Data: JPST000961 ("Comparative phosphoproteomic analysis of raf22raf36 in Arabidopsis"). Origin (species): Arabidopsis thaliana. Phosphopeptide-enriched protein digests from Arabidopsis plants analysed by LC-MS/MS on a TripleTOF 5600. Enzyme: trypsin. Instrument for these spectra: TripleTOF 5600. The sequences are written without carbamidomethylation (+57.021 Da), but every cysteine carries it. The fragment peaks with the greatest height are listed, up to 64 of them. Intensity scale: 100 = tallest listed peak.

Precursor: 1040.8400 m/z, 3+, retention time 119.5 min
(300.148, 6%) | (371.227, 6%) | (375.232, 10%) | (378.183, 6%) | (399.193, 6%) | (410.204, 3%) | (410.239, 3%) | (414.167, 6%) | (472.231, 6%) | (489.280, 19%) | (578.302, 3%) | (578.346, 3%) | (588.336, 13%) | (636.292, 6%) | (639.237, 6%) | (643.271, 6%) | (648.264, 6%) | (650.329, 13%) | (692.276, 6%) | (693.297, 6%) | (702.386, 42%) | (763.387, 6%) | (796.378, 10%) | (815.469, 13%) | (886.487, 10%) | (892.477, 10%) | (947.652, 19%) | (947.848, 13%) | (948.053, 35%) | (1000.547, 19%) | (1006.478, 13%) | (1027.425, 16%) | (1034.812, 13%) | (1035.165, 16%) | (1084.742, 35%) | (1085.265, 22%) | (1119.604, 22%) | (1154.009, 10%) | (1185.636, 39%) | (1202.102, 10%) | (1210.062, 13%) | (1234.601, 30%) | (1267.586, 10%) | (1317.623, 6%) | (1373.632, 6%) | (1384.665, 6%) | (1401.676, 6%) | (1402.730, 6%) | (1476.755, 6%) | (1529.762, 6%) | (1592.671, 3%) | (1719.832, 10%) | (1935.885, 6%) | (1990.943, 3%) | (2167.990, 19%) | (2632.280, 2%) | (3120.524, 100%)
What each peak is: 375.232 y3; 489.280 y4; 588.336 y5; 650.329 b6; 702.386 y6; 763.387 b7; 796.378 b14^2; 815.469 y7; 886.487 y8; 1000.547 y9; 1006.478 b9; 1034.812 prec-18^3; 1035.165 prec-17^3; 1119.604 b10; 1185.636 y12; 1210.062 b23^2; 1234.601 b11; 1373.632 b26^2; 1384.665 y14-17; 1401.676 y14; 1476.755 b13; 1529.762 y15; 1719.832 b15; 1935.885 b17; 2632.280 b25; 3120.524 prec
Peptide: LNDGHILQDIDIEDQSEGGANALNVNSLR
Chance of being right: 99%
Precursor error: -4.4 ppm; Explained intensity: 59%; Observed mass: 3119.498 Da